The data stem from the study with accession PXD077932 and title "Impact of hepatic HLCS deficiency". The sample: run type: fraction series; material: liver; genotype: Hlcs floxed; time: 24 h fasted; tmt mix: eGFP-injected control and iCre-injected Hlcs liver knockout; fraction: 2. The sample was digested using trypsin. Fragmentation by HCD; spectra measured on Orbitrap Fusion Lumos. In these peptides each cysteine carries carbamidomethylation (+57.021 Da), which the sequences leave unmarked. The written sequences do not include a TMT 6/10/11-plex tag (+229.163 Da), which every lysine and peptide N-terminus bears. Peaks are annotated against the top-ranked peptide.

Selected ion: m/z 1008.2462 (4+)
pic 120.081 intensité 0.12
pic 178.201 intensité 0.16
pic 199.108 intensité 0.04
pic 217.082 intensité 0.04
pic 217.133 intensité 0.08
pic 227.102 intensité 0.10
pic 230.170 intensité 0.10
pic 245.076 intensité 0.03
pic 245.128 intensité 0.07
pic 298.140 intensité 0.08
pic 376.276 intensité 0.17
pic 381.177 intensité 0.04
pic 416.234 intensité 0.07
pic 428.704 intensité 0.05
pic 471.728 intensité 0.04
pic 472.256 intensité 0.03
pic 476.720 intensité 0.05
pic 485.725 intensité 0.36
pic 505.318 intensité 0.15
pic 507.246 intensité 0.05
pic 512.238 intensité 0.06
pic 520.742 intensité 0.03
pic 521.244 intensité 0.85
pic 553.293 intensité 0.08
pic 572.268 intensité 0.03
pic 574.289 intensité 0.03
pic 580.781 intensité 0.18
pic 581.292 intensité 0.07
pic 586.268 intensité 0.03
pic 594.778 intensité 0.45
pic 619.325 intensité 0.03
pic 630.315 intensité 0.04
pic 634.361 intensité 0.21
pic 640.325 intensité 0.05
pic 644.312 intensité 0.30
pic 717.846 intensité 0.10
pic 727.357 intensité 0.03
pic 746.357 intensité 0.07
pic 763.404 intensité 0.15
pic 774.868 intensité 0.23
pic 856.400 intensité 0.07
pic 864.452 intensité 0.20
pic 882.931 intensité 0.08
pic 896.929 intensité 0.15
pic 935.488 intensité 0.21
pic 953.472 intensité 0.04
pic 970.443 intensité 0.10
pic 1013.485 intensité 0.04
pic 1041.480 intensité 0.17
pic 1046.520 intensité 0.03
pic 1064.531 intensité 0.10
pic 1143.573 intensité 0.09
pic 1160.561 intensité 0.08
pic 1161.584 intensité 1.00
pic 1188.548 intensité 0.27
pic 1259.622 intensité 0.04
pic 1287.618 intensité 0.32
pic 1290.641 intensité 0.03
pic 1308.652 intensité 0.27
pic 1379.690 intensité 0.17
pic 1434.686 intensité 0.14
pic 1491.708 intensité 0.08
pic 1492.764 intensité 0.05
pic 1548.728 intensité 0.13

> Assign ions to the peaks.
mz,ion
376.28,y1
505.32,y2
634.36,y3
763.40,y4
864.45,y5
935.49,y6
1064.53,y7
1161.58,y8
581.29,y8^2
1308.65,y9
1379.69,y10
1492.76,y11
416.23,b2
553.29,b3
640.33,b4
727.36,b5
856.40,b6
428.70,b6^2
970.44,b7
485.73,b7^2
1041.48,b8
521.24,b8^2
1188.55,b9
594.78,b9^2
1287.62,b10
644.31,b10^2
1434.69,b11
717.85,b11^2
1491.71,b12
746.36,b12^2
1548.73,b13
774.87,b13^2
896.93,b15^2
953.47,b16^2
1046.52,y7-H2O
1143.57,y8-H2O
1290.64,y9-H2O
476.72,b7-H2O^2
512.24,b8-H2O^2
586.27,b9-NH3^2
1013.49,a8
1160.56,a9
1259.62,a10
199.11,int. PE-CO
217.08,int. SE
217.13,int. PF-CO
227.10,int. PE
245.08,int. DE
245.13,int. PF
298.14,int. PEA
574.29,int. PFLTD
120.08,Imm-F
230.17,intact tag

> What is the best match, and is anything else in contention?
* ADHSSENAFVFGGPFLTDESSLLAFPEATEEEK	0.99

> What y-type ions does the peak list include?
y1, y2, y3, y4, y5, y6, y7, y8, y9, y10 and y11.

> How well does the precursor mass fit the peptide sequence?
The theoretical value, m/z 1008.2466, yields a relative error of -0.4 ppm.

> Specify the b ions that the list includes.
b2, b3, b4, b5, b6, b7, b8, b9, b10, b11, b12, b13, b15 and b16.